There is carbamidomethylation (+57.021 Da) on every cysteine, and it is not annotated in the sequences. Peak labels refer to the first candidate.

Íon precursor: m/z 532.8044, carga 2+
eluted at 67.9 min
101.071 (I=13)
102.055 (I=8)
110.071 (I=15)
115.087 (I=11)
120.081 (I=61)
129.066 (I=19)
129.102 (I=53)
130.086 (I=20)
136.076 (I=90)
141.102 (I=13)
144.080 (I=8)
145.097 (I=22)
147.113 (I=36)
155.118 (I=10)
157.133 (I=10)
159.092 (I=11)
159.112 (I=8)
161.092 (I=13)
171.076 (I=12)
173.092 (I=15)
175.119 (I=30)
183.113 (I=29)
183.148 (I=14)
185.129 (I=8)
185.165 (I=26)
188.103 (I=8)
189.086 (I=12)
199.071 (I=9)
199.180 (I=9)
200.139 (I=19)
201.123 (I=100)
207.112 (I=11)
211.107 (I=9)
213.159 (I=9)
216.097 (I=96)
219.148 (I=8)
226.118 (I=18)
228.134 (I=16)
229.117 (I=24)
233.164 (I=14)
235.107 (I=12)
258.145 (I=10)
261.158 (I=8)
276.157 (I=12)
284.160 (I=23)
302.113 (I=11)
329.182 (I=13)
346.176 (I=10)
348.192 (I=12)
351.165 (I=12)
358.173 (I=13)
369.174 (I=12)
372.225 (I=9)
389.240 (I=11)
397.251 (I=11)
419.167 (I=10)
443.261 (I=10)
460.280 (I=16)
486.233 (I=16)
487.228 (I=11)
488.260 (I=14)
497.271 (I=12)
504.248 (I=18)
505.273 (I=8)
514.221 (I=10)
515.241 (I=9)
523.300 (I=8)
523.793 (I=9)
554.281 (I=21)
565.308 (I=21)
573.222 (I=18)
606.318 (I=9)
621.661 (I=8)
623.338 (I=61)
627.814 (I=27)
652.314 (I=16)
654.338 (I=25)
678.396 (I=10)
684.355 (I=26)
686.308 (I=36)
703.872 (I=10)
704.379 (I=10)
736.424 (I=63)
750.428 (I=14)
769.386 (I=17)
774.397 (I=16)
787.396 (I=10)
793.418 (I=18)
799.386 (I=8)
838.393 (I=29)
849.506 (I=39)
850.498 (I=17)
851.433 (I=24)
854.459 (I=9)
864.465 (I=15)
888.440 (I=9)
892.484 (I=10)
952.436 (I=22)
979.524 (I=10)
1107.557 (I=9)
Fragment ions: 102.055 [immonium E], 129.102 [y1-H2O+], 130.086 [y1-NH3+], 136.076 [immonium Y], 147.113 [y1+], 188.103 [a2+], 199.071 [b2-NH3+], 216.097 [b2+], 258.145 [y2-H2O+], 276.157 [y2+], 329.182 [b3+], 348.192 [int LYA], 389.240 [y3+], 460.280 [y4+], 523.793 [precursor-H2O++], 606.318 [y5-NH3+], 623.338 [y5+], 736.424 [y6+], 849.506 [y7+]
Possible peptides:
* TNILYAIEK, very high
PTMs: none; Error: +2.7 ppm; Neutral mass: 1063.594 Da
Probably mixed in: LDRGEDLPQYIKDHPIYYAGPAK (5+, m/z 532.68): 229.117 [b2+], 372.225 [y4+], 443.261 [y5+], 686.308 [b6+], 769.386 [y7+], 979.524 [y9+]

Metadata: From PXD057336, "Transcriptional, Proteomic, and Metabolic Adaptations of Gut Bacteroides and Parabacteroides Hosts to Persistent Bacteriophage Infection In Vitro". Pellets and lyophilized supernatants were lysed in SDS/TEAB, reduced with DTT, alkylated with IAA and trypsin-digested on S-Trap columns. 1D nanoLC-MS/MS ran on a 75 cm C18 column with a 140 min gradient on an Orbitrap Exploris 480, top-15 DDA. The enzyme used for digestion was trypsin. Measured on Orbitrap Exploris 480 (HCD).